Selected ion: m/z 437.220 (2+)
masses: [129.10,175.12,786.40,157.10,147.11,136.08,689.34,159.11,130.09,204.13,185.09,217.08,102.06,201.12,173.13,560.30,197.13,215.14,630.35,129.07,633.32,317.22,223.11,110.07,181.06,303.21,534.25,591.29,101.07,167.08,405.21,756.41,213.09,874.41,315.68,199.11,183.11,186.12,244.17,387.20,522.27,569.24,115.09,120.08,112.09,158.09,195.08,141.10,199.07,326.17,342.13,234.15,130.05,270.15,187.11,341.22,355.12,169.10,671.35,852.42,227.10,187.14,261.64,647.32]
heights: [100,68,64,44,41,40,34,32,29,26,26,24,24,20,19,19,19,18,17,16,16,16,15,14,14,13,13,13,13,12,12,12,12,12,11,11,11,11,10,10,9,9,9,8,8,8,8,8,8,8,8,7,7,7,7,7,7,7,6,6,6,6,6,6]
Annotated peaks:
147.11	y(1) +K
204.13	y(2) +G
317.22	y(3) +L
560.30	y(5) +DQ
689.34	y(6) +E
786.40	y(7) +P
185.09	b(2) +SP
129.10	y(1)-H2O
130.09	y(1)-NH3
186.12	y(2)-H2O
187.11	y(2)-NH3
167.08	b(2)-H2O
157.10	a(2)
342.13	internal PED
101.07	imm(Q)
102.06	imm(E)
Rank 1: SPEDQLGK (firm, 99%)
Explained intensity: 43%
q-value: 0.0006
Protein: Protein TASOR (TASOR, Q9UK61)
Position in protein: 927-934
Species: Homo sapiens
Precursor neutral mass: 872.425 Da

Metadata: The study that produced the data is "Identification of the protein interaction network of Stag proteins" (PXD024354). organism=Homo sapiens. The study maps chromatin-bound STAG1 (SA1) interaction partners in HCT116 cells with and without acute auxin-induced RAD21 (cohesin) degradation. SA1 immunoprecipitations from untreated, auxin-treated, control siRNA and SA1 siRNA cells, plus IgG mock pulldowns, were compared by label-free quantification in three biological replicates. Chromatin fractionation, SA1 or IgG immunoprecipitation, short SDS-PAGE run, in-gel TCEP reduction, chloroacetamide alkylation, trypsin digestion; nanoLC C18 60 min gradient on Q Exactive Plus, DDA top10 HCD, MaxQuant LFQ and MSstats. Sample details: strain: HCT116 RAD21-mAID-mClover OsTIR1; material: chromatin-bound protein immunoprecipitate. Proteins were cut into peptides with trypsin. The software merged each recognised isotope cluster into one peak at charge 1.